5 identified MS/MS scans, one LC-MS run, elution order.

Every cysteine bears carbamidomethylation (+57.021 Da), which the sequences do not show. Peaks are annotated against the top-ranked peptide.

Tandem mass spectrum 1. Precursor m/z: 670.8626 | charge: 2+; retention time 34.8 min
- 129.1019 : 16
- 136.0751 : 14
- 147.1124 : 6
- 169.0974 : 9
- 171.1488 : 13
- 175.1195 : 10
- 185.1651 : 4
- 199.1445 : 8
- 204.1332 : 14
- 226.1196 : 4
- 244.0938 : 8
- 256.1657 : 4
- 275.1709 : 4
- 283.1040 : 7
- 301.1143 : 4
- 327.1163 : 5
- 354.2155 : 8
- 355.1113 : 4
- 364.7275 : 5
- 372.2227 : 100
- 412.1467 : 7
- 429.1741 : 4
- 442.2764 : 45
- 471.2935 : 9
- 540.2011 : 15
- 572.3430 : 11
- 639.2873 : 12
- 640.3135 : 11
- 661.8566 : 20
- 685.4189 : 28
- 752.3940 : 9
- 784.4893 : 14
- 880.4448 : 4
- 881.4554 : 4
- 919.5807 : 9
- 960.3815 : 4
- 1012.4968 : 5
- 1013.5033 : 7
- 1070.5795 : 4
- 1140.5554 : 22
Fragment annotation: 129.1019 y1-H2O, 147.1124 y1, 169.0974 int PA, 204.1332 y2, 226.1196 int PAG, 244.0938 b2, 275.1709 y3, 283.1040 b3-H2O, 301.1143 b3, 354.2155 y4-H2O, 372.2227 y4, 412.1467 b4-NH3, 429.1741 b4, 471.2935 y5, 540.2011 b5-NH3, 572.3430 y6, 661.8566 p-H2O 2+, 685.4189 y7, 784.4893 y8
Best hit: QDGQQVLTVPAGK
Reliability: 99%
Other contenders: none close

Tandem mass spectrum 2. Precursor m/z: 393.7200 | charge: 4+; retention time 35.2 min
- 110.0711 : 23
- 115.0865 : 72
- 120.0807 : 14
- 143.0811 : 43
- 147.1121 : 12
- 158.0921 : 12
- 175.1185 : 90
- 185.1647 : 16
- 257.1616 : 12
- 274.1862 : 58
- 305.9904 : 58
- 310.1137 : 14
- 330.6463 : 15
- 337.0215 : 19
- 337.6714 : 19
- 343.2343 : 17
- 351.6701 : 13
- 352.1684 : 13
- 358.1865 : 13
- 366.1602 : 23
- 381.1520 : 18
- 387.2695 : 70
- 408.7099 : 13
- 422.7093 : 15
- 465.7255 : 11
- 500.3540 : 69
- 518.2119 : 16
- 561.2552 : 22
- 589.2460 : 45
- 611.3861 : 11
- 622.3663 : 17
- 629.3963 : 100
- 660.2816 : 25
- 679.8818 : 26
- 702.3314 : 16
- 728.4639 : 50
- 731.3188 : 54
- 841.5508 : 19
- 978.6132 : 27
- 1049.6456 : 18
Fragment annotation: 110.0711 imm(H), 115.0865 a2, 143.0811 b2, 158.0921 y1-NH3, 175.1185 y1, 257.1616 y2-NH3, 274.1862 y2, 310.1137 int DGH, 366.1602 b8 2+, 381.1520 int ADGH, 387.2695 y3, 422.7093 b9 2+, 500.3540 y4, 611.3861 y5-H2O, 622.3663 y11 2+, 629.3963 y5, 679.8818 y12 2+, 728.4639 y6, 731.3188 b8, 841.5508 y7, 978.6132 y8, 1049.6456 y9
Best hit: AAADGHAHIVELLVR
Reliability: 99%
Other contenders: none close

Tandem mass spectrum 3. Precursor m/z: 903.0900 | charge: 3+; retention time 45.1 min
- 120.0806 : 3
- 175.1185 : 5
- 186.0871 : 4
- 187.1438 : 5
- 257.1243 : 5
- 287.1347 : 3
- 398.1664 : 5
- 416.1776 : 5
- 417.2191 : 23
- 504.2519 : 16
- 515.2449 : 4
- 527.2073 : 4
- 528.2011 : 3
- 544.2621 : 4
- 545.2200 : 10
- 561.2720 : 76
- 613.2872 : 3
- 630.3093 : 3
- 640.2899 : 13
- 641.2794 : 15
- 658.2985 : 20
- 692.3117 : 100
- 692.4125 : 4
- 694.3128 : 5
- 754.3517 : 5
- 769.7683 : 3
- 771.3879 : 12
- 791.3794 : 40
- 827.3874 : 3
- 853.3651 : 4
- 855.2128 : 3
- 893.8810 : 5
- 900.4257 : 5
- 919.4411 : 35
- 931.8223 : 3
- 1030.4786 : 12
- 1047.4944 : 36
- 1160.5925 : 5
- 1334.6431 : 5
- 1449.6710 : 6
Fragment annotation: 175.1185 y1, 186.0871 b2, 257.1243 int QQ, 287.1347 b3, 398.1664 b4-H2O, 416.1776 b4, 417.2191 y4, 504.2519 y5, 515.2449 y10-H2O 2+, 527.2073 b5-H2O, 545.2200 b5, 561.2720 y6, 630.3093 a6, 640.2899 b6-H2O, 641.2794 b6-NH3, 658.2985 b6, 692.3117 y7, 754.3517 b7-NH3, 771.3879 b7, 791.3794 y8, 900.4257 b8, 919.4411 y9, 1030.4786 y10-NH3, 1047.4944 y10, 1160.5925 y11, 1334.6431 y13, 1449.6710 y14
Best hit: ANTEEIIEGNSVDSSIQQVMGSGGQR with an M+1 precursor
Reliability: 85%
Other contenders: ANTEEIIEGN(+0.98)SVDSSIQQVMGSGGQR (5%)
The extra dalton could be deamidation or an isotope peak.

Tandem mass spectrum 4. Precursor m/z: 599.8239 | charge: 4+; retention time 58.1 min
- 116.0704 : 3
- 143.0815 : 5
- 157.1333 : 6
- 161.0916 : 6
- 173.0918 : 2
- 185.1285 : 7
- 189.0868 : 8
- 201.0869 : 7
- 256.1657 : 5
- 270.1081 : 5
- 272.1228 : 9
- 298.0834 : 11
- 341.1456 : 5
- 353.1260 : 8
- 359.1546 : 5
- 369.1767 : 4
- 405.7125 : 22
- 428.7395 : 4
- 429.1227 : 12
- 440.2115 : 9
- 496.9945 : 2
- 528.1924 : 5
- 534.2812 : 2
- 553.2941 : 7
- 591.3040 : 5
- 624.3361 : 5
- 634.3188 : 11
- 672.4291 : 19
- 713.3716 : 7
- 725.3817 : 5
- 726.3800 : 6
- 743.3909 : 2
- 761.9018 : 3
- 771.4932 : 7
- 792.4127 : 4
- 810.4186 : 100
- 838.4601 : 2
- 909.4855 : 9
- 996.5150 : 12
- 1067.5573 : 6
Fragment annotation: 143.0815 int AA, 157.1333 int LA-CO, 161.0916 a2, 173.0918 int AT, 185.1285 int LA, 189.0868 b2, 201.0869 int AE, 256.1657 int LAA, 272.1228 b3-H2O, 359.1546 b4-H2O, 405.7125 y7 2+, 534.2812 y10 2+, 634.3188 y12 2+, 713.3716 y6, 726.3800 y14 2+, 743.3909 b8-H2O, 761.9018 y15 2+, 792.4127 y7-H2O, 810.4186 y7, 909.4855 y8, 996.5150 y9, 1067.5573 y10
Best hit: STTSVLATLAALAEASVPLSNSHR
Reliability: 90%
Other contenders: none close

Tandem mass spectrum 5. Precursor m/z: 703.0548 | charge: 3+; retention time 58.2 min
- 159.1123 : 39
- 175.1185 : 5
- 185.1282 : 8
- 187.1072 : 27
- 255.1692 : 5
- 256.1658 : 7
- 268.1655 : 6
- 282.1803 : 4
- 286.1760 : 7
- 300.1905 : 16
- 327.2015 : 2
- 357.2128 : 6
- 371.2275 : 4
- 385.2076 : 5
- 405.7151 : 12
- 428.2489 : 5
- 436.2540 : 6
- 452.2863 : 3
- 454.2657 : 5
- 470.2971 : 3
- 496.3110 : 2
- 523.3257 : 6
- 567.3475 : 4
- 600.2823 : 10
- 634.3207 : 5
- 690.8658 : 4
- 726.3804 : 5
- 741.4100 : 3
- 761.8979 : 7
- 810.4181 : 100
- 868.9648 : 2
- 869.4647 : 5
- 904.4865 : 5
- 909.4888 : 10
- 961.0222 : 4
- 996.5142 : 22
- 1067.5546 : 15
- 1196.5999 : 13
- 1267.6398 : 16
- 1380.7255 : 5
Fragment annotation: 159.1123 a2, 175.1185 y1, 185.1282 int LA, 187.1072 b2, 256.1658 int LAA, 268.1655 int LAT-H2O, 282.1803 b3-H2O, 286.1760 int LAT, 300.1905 b3, 327.2015 int AALA, 357.2128 int ATLA, 371.2275 b4, 385.2076 int ALAE, 405.7151 y7 2+, 454.2657 b5-H2O, 567.3475 b6-H2O, 600.2823 y5, 634.3207 y12 2+, 690.8658 y13 2+, 726.3804 y14 2+, 761.8979 y15 2+, 810.4181 y7, 868.9648 y17 2+, 869.4647 y17 2+ M+1, 904.4865 y18 2+, 909.4888 y8, 961.0222 y19 2+, 996.5142 y9, 1067.5546 y10, 1196.5999 y11, 1267.6398 y12, 1380.7255 y13
Best hit: SVLATLAALAEASVPLSNSHR
Reliability: 99%
Other contenders: none close

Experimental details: Sampled organism(s): Homo sapiens. These are HCD spectra.